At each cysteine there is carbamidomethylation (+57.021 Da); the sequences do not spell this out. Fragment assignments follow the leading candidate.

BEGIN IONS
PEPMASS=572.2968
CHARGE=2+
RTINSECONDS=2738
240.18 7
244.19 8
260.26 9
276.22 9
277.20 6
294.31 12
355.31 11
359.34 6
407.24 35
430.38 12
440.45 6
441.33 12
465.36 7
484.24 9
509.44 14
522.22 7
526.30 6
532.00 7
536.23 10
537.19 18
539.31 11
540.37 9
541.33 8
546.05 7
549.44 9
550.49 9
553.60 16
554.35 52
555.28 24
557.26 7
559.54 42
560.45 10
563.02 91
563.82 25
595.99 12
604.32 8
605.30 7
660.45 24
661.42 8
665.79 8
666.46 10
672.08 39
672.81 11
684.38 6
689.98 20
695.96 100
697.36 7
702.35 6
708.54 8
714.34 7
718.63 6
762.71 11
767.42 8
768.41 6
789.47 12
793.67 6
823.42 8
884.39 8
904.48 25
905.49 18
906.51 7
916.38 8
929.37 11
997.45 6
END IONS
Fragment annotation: 260.26 [y2]; 359.34 [y3]; 430.38 [y4]; 559.54 [y5]; 660.45 [y6]; 789.47 [y7]; 904.48 [y8]; 240.18 [b2]; 355.31 [b3]; 484.24 [b4]; 714.34 [b6]; 884.39 [b8]; 997.45 [b9]; 697.36 [b6-NH3]; 767.42 [b7-H2O]; 563.02 [p-H2O(2+)]; 560.45 [y5 13C]; 661.42 [y6 13C]; 905.49 [y8 13C]
Matches:
1. [-17.0265]-QKDETEAVLK [99%]
Calculated mass: 1142.5819 Da
Precursor mass error: -2.5 ppm
Share of listed intensity explained: 34%
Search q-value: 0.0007
Measured neutral mass: 1142.579 Da
Order not fixed by the main ion series: Q1-K2

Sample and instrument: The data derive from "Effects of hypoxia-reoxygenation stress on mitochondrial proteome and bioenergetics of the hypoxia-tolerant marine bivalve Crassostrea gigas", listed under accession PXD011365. Organism(s): Magallana gigas. Conditions of this sample: material: gill mitochondria; extract: phosphoprotein-enriched mitochondrial proteins. The protease here was trypsin. Ions fragmented via CID. Low-resolution MS/MS; allow 0.5 m/z on fragment masses.